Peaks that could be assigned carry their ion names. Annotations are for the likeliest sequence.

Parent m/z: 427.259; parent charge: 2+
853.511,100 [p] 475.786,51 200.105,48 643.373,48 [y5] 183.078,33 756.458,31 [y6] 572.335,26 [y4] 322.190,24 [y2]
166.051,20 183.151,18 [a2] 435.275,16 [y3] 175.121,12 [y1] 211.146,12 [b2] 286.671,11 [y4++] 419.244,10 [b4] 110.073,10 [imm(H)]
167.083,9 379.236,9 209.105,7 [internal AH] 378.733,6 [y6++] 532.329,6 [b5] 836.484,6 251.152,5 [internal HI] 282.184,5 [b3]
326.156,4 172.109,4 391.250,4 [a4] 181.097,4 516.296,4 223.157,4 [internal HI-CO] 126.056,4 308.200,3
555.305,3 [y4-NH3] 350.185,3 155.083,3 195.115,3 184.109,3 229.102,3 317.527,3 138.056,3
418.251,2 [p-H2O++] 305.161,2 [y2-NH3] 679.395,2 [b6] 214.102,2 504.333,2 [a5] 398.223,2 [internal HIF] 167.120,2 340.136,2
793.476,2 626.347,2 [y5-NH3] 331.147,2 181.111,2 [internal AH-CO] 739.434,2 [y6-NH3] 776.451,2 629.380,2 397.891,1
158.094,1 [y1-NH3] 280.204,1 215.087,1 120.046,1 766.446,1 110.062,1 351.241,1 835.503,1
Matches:
* PLAHIFR, confident
Modifications: none
Chemical formula: C41H64N12O8
Share of listed intensity explained: 61%
Cleavages seen: 6 of 6
Source protein: Guanine deaminase (GDA, Q9Y2T3)
Taxon: Homo sapiens
Observed mass: 852.503 Da
Order not fixed by the main ion series: none

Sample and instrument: Sample from Homo sapiens. Fragmentation type: HCD.